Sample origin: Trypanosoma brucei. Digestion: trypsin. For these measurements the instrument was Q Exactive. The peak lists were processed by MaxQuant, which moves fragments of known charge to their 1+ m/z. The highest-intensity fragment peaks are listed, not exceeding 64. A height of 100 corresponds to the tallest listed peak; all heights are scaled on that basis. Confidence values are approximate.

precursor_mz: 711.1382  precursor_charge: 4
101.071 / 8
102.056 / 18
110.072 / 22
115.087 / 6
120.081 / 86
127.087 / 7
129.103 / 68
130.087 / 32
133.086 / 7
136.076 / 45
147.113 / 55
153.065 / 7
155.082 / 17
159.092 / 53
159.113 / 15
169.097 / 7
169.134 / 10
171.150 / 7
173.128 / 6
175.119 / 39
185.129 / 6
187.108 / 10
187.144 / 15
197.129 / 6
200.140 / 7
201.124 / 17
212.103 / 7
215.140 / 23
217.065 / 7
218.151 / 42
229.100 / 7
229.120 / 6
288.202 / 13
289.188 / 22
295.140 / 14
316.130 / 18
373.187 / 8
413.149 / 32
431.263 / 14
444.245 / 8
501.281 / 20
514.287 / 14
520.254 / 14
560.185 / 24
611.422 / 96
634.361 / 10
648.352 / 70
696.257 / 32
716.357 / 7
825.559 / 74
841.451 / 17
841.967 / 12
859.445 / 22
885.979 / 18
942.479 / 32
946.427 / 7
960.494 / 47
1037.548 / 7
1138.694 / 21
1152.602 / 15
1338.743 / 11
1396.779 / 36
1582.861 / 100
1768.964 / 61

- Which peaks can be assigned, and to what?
  147.113: y1+; 218.151: y2+; 289.188: y3+; 431.263: y5+; 1138.694: y11+; 1396.779: y13+; 1582.861: y14+; 1768.964: y16+; 501.281: b5+; 648.352: b6+; 859.445: b9+; 960.494: b10+; 129.103: y1-H2O+; 130.087: y1-NH3+; 200.140: y2-H2O+; 201.124: y2-NH3+; 169.097: b2-NH3+; 133.086: b3-H2O++; 942.479: b10-H2O+; 127.087: internal GP-CO; 155.082: internal GP; 159.113: internal SV-CO; 187.108: internal SV; 187.144: internal TL-CO; 197.129: internal TL-H2O; 212.103: internal PGG; 215.140: internal TL; 229.120: internal VE; 316.130: internal WE; 373.187: internal SVW; 102.056: imm E; 120.081: imm F; 159.092: imm W

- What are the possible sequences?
  KGPAFFPGGTLSVWEEIRPIVEAAAAK
Assignment confidence: very high